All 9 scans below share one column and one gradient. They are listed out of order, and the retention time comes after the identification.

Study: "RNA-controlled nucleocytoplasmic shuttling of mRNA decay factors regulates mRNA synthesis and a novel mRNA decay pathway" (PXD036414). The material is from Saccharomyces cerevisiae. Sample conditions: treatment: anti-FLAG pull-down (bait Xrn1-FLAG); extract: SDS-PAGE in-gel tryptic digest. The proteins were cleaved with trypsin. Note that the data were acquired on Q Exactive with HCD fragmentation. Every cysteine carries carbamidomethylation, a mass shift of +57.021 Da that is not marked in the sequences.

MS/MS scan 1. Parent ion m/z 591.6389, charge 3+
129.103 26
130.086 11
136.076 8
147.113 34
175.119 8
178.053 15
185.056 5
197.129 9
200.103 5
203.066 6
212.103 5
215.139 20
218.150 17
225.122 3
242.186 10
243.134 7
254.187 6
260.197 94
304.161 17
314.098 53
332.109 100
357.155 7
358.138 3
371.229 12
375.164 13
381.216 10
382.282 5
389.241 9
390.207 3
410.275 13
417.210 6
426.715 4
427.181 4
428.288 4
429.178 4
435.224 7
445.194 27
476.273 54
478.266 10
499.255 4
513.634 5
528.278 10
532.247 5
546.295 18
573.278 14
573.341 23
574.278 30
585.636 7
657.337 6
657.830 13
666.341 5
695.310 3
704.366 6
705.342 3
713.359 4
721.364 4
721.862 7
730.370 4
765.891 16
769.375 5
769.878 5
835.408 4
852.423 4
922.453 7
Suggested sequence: EIAQQEKLQEDKDAK
Estimated confidence: 99%
Fragment assignments:
ion	m/z
y1-H2O	129.103
y1-NH3	130.086
y1	147.113
a2	215.139
y2	218.150
b2-H2O	225.122
b2	243.134
int(EKL)	371.229
precursor-H2O^3	585.636
y11-H2O^2	657.337
y11-NH3^2	657.830
y11^2	666.341
y6	705.342
y12-H2O^2	721.364
y12-NH3^2	721.862
y12^2	730.370
y13^2	765.891
b13-H2O^2	769.375
b13-NH3^2	769.878
Eluted at 52.1 min

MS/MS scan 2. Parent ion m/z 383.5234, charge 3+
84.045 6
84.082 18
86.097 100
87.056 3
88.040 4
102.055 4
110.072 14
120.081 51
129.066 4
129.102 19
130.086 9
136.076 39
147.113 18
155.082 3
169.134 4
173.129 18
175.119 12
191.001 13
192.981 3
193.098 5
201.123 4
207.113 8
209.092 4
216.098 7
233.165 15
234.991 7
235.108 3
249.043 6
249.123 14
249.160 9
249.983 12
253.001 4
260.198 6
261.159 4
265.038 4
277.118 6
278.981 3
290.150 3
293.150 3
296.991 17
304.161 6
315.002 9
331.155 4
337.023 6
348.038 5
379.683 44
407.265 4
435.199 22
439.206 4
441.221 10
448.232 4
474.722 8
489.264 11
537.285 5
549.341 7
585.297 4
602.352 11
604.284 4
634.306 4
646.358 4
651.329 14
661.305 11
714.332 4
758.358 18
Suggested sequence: LFEPGYHER isolated at M+1
Estimated confidence: 90%
Alternatives: SLAYEHICR [5%]
Different peptides fit this precursor.
Fragment assignments for the leading candidate:
ion	m/z
imm E-H2O	84.045
imm L/I	86.097
imm E	102.055
imm H	110.072
imm F	120.081
imm Y	136.076
int(PG)	155.082
y1	175.119
a2	233.165
int(FE-CO)	249.123
b2	261.159
int(FE)	277.118
y2	304.161
y5^2	331.155
y6^2	379.683
y7-H2O^2	435.199
y3	441.221
y4	604.284
y5	661.305
y6	758.358
Eluted at 64.9 min

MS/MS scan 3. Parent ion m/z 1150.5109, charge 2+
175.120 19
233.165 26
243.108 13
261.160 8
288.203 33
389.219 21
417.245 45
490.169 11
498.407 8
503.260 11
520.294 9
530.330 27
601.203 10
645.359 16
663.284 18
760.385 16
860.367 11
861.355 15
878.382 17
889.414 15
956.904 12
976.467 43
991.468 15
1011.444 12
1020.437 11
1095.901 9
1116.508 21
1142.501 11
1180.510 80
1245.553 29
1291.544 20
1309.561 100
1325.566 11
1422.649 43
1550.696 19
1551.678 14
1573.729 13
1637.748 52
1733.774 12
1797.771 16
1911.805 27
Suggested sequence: FIQNCSQIEGM[Oxidation]SEDDIELR
Estimated confidence: 99%
Fragment assignments:
ion	m/z
y1	175.120
a2	233.165
int(QN)	243.108
b2	261.160
y2	288.203
b3	389.219
y3	417.245
int(QNCS)	490.169
b4	503.260
y4	530.330
y5	645.359
b5	663.284
y6	760.385
b7-H2O	860.367
b7-NH3	861.355
b7	878.382
y7	889.414
y8	976.467
b8	991.468
y17-H2O^2	1011.444
y17^2	1020.437
y10	1180.510
y11-CH4SO	1245.553
y11-H2O	1291.544
y11	1309.561
y12	1422.649
y13	1550.696
y14-CH4SO	1573.729
y14	1637.748
y15-CH4SO	1733.774
y15	1797.771
y16	1911.805
Eluted at 83.4 min

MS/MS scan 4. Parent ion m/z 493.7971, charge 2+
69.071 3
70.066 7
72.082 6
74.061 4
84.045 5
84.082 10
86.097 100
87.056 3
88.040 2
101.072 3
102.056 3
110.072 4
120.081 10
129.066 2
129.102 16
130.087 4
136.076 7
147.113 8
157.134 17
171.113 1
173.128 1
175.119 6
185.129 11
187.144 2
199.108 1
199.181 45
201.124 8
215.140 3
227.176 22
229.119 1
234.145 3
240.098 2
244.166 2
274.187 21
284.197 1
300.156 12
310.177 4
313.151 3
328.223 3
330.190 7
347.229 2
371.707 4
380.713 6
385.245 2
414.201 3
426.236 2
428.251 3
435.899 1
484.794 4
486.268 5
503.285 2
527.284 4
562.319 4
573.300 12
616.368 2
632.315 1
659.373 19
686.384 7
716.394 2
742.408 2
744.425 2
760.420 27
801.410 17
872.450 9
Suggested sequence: LITPSQISK
Estimated confidence: 99%
Fragment assignments:
ion	m/z
imm P	70.066
imm T	74.061
imm Q-NH3	84.045
imm K-NH3	84.082
imm L/I	86.097
imm Q	101.072
y1-H2O	129.102
y1-NH3	130.087
y1	147.113
int(TP-CO)	171.113
int(IS-CO)	173.128
int(IT-CO)	187.144
int(TP)	199.108
a2	199.181
int(IS)	201.124
int(IT)	215.140
b2	227.176
y2	234.145
int(PSQ)	313.151
b3	328.223
y6^2	330.190
y3	347.229
y7-H2O^2	371.707
y7^2	380.713
int(TPSQ)	414.201
int(PSQI)	426.236
y8-H2O^2	428.251
precursor-H2O^2	484.794
y5	562.319
y6	659.373
y7-H2O	742.408
y7	760.420
Probable second peptide in the scan: IADISPDVR (2+, m/z 493.27): y1 175.119, b2 185.129, y2 274.187, b3 300.156, y4 486.268, y5 573.300, y6 686.384, y7 801.410, y8 872.450
Eluted at 68.4 min

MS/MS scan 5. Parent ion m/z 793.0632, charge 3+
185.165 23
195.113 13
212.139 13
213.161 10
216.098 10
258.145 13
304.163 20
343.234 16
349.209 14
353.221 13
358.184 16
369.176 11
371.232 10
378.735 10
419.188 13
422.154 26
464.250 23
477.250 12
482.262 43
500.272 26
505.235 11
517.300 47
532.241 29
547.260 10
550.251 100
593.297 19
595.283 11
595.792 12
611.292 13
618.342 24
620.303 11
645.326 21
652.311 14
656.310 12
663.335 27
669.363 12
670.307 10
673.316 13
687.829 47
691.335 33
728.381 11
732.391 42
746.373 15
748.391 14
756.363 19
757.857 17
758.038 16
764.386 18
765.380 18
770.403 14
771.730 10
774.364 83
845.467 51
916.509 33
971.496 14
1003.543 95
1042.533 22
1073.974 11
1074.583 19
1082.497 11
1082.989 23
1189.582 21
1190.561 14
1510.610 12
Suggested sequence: SNRPTITGGSAM[Oxidation]NASALNTPATTK
Estimated confidence: 99%
Fragment assignments:
ion	m/z
int(TGG)	216.098
y3	349.209
b3	358.184
b10-H2O^2	477.250
y5-NH3	500.272
y5	517.300
b12^2	595.283
y6	618.342
b13^2	652.311
b6	669.363
b14^2	687.829
y7	732.391
b16-H2O^2	757.857
b7	770.403
precursor-CH4SO^3	771.730
y8	845.467
y9	916.509
b10	971.496
y10	1003.543
b11	1042.533
y11	1074.583
b12	1189.582
Eluted at 65.5 min

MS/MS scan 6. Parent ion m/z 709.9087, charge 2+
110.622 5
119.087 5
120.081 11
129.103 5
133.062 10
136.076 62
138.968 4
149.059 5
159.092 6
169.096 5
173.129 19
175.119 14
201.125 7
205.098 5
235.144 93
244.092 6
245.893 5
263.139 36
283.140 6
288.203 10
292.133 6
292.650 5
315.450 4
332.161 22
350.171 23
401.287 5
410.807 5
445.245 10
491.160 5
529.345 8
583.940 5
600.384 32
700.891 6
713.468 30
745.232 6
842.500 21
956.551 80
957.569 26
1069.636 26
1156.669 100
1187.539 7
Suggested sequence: YVSINEIAQLLR
Estimated confidence: 90%
Fragment assignments:
ion	m/z
imm Y	136.076
int(SI-CO)	173.129
y1	175.119
int(SI)	201.125
a2	235.144
int(NE)	244.092
b2	263.139
y2	288.203
b3-H2O	332.161
b3	350.171
y3	401.287
b4-H2O	445.245
y4	529.345
y5	600.384
precursor-H2O^2	700.891
y6	713.468
y8	956.551
y9	1069.636
y10	1156.669
Eluted at 107.9 min

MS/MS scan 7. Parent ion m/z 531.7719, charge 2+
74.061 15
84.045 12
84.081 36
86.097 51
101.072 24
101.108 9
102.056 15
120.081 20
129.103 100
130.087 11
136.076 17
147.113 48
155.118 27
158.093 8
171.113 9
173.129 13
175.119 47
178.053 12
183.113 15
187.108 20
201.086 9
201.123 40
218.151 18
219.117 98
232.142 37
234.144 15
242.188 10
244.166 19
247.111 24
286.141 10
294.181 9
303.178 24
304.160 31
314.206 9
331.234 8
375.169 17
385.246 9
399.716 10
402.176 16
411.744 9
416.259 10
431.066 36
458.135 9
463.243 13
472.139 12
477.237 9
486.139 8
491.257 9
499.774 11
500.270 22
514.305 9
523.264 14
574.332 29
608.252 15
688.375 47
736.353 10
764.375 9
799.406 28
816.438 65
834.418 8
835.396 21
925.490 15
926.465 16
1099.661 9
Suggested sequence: M[Oxidation]VQNGTIAGR
Estimated confidence: 99%
Fragment assignments:
ion	m/z
imm T	74.061
imm Q-NH3	84.045
imm L/I	86.097
imm Q	101.072
y1-NH3	158.093
y1	175.119
b2-CH4SO	183.113
a2	219.117
y2	232.142
b2	247.111
y3	303.178
b3	375.169
y8-H2O^2	399.716
y4	416.259
precursor-CH4SO^2	499.774
precursor-NH3^2	523.264
y6	574.332
y7	688.375
y8-NH3	799.406
y8	816.438
Eluted at 50.5 min

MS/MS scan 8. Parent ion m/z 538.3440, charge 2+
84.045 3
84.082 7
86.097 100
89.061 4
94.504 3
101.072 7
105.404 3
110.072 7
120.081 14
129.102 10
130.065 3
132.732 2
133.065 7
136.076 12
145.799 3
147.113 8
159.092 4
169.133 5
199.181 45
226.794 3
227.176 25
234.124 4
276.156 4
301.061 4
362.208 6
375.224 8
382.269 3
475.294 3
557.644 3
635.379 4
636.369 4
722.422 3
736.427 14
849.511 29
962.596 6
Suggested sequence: ILLTFIVEK
Estimated confidence: 99%
Fragment assignments:
ion	m/z
imm E-H2O	84.045
imm K-NH3	84.082
imm L/I	86.097
imm F	120.081
y1-H2O	129.102
y1	147.113
a2	199.181
b2	227.176
y2	276.156
int(LTF)	362.208
y3	375.224
int(LLTF)	475.294
y5	635.379
y6	736.427
y7	849.511
y8	962.596
Eluted at 103.1 min

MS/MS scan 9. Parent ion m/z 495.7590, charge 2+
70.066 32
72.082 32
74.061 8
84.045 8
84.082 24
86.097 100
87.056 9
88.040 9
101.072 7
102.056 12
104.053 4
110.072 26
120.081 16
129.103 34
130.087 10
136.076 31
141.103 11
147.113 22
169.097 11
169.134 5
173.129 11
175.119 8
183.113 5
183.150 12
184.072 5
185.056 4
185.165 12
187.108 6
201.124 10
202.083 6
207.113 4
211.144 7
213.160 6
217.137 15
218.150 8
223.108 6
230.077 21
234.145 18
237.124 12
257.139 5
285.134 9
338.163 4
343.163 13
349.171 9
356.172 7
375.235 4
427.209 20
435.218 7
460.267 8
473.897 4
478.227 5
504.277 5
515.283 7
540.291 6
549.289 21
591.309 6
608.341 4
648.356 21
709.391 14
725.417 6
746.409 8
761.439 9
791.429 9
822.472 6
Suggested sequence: NDLVSIDSK
Estimated confidence: 99%
Fragment assignments:
ion	m/z
imm V	72.082
imm K-NH3	84.082
imm L/I	86.097
a1	87.056
imm D	88.040
y1-H2O	129.103
y1-NH3	130.087
y1	147.113
a2	202.083
b2	230.077
y2	234.145
b3	343.163
y3	349.171
y5	549.289
y6	648.356
y7	761.439
Eluted at 67.7 min